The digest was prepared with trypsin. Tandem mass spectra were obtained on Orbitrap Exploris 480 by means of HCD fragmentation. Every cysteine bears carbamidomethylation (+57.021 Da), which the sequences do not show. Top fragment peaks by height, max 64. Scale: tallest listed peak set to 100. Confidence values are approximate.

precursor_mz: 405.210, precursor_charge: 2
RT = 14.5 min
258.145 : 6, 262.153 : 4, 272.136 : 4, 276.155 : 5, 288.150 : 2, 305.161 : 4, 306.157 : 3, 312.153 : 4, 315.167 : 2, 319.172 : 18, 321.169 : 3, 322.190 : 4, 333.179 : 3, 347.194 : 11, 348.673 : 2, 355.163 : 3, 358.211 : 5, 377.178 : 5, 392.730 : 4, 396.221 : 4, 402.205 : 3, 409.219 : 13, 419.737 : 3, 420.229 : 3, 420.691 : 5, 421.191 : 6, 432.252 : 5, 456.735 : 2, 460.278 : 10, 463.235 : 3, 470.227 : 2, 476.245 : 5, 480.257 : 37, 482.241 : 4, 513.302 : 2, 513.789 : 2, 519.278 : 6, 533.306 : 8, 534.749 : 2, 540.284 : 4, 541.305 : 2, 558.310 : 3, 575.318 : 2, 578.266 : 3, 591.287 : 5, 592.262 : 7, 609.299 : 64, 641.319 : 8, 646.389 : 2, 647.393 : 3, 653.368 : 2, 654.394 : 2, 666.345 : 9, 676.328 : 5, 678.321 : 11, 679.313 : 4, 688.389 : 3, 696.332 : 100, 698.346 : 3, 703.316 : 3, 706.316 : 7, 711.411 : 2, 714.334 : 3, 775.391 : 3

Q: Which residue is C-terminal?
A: The residue is arginine (R).

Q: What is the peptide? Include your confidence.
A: LSEASFR - 99%

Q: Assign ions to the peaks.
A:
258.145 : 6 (?), 262.153 : 4 (?), 272.136 : 4 (?), 276.155 : 5 (?), 288.150 : 2 (?), 305.161 : 4 (y2-NH3), 306.157 : 3 (?), 312.153 : 4 (b3-H2O), 315.167 : 2 (?), 319.172 : 18 (?), 321.169 : 3 (?), 322.190 : 4 (y2), 333.179 : 3 (?), 347.194 : 11 (?), 348.673 : 2 (y6²⁺), 355.163 : 3 (?), 358.211 : 5 (?), 377.178 : 5 (?), 392.730 : 4 (?), 396.221 : 4 (?), 402.205 : 3 (?), 409.219 : 13 (y3), 419.737 : 3 (?), 420.229 : 3 (?), 420.691 : 5 (?), 421.191 : 6 (?), 432.252 : 5 (?), 456.735 : 2 (?), 460.278 : 10 (?), 463.235 : 3 (y4-NH3), 470.227 : 2 (b5-H2O), 476.245 : 5 (?), 480.257 : 37 (y4), 482.241 : 4 (?), 513.302 : 2 (?), 513.789 : 2 (?), 519.278 : 6 (?), 533.306 : 8 (?), 534.749 : 2 (?), 540.284 : 4 (?), 541.305 : 2 (?), 558.310 : 3 (?), 575.318 : 2 (?), 578.266 : 3 (?), 591.287 : 5 (y5-H2O), 592.262 : 7 (?), 609.299 : 64 (y5), 641.319 : 8 (?), 646.389 : 2 (?), 647.393 : 3 (?), 653.368 : 2 (?), 654.394 : 2 (?), 666.345 : 9 (?), 676.328 : 5 (?), 678.321 : 11 (y6-H2O), 679.313 : 4 (?), 688.389 : 3 (?), 696.332 : 100 (y6), 698.346 : 3 (?), 703.316 : 3 (?), 706.316 : 7 (?), 711.411 : 2 (?), 714.334 : 3 (?), 775.391 : 3 (?)

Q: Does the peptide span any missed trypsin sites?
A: None present.